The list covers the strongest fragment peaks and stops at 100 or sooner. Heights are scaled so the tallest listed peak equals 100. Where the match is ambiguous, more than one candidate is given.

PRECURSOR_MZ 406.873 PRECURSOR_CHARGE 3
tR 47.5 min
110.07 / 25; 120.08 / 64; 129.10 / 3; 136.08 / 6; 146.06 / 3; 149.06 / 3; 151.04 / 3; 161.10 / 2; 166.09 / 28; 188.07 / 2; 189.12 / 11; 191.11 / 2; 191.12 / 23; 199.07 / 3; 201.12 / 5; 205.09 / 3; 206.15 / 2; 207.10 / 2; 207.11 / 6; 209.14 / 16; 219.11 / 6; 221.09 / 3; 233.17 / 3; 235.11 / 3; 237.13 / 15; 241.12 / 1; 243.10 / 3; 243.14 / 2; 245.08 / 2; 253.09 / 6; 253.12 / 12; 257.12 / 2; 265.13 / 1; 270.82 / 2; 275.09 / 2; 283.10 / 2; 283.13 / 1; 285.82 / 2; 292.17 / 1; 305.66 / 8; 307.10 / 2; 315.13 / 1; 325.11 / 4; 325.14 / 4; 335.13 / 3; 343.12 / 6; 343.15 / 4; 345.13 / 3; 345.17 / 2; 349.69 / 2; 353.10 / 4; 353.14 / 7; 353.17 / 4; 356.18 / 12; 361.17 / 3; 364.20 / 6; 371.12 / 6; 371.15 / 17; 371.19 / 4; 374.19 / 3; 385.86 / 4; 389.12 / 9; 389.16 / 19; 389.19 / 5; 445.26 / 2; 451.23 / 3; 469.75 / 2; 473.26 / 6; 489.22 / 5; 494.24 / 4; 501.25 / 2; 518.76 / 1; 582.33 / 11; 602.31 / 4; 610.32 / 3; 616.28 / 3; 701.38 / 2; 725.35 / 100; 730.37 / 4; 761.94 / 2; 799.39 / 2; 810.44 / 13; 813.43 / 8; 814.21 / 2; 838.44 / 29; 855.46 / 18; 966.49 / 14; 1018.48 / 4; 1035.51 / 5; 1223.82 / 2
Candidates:
1. HVHVHDLQSF (99%)
Modifications: none | Molecular formula: C55H79N17O15 | Calculated monoisotopic mass: 1217.5942 Da | Backbone bonds with an ion: 8 of 9 | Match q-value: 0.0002 | Source protein: Endoplasmic reticulum-Golgi intermediate compartment protein 3 (ERGIC3, Q9Y282) | Location: 226-235 | Organism: Homo sapiens | Observed mass: 1217.597 Da
Interpreted peaks: 725.35 is b6 | 120.08 is immonium F | 838.44 is b7 | 166.09 is y1 | 110.07 is immonium H | 209.14 is a2 | 237.13 is b2 | 966.49 is b8 | 810.44 is a7 | 253.12 is y2 | 356.18 is b3-18 | 582.33 is a5 | 305.66 is b5^2 | 253.09 is int. HD | 473.26 is b4 | 489.22 is int. HVHD | 1035.51 is b9-18 | 494.24 is int. HDLQ | 610.32 is b5 | 374.19 is b3 | 235.11 is y2-18 | 445.26 is a4

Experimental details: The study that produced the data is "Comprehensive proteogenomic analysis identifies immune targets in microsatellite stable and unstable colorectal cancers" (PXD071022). The sample was sourced from Homo sapiens. The peptides under study were measured in the absence of a protease digestion step. What were the spectra measured on? Orbitrap Ascend.